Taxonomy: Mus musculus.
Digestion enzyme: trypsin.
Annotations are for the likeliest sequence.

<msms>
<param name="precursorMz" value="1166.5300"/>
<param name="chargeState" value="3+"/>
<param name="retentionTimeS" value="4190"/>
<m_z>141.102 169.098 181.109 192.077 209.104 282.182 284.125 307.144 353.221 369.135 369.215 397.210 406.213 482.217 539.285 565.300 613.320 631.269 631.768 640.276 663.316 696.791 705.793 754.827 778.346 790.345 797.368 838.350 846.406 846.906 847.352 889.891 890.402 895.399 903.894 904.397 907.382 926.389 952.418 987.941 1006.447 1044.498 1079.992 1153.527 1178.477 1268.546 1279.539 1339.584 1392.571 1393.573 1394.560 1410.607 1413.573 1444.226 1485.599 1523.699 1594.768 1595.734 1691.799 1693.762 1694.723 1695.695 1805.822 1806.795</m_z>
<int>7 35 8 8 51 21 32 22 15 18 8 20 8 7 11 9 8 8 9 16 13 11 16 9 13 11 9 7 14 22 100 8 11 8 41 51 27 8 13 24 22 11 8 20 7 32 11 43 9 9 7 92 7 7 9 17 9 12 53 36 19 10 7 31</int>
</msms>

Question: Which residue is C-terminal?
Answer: Lysine, i.e. K.

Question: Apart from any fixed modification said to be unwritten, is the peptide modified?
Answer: Yes: carbamidomethylation on C3 and carbamidomethylation on C30.

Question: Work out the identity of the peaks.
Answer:
int PA-CO 141.102
int PA 169.098
a2 181.109
b2 209.104
int LPA 282.182
int PAD 284.125
y2 307.144
int PAIA 353.221
b3 369.135
int PADL 397.210
y3 406.213
b4 482.217
int PAIAAD 539.285
int PADLPA 565.300
b11-H2O²⁺ 631.269
b11-H2O²⁺ isotope 631.768
b11²⁺ 640.276
y5 663.316
b12-H2O²⁺ 696.791
b12²⁺ 705.793
y6 778.346
b7 797.368
b15-H2O²⁺ 838.350
y15²⁺ 846.406
y15²⁺ isotope 846.906
b15²⁺ 847.352
b16²⁺ 903.894
b16²⁺ isotope 904.397
y7 907.382
b8 926.389
b17²⁺ 952.418
b18²⁺ 987.941
y8 1006.447
b19²⁺ 1044.498
b20²⁺ 1079.992
y9 1153.527
b10 1178.477
y10 1268.546
b11 1279.539
y11 1339.584
b12-H2O 1392.571
y12-NH3 1393.573
y12 1410.607
y13 1523.699
y14 1594.768
y15 1691.799
b16 1806.795

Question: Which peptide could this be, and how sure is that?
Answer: AHC(cam)LSEVEHDTMPADLPAIAADFVEDQEVC(cam)K (0.99)

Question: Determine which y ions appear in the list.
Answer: y2, y3, y5, y6, y7, y8, y9, y10, y11, y12, y13, y14 and y15.

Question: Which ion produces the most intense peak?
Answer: Ion b15²⁺ is the peak at m/z 847.352: the first 15 residues (AHCLSEVEHDTMPAD), charge 2+.

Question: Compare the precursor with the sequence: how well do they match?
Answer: Error in ppm: +2.8 (calculated m/z 1166.5268).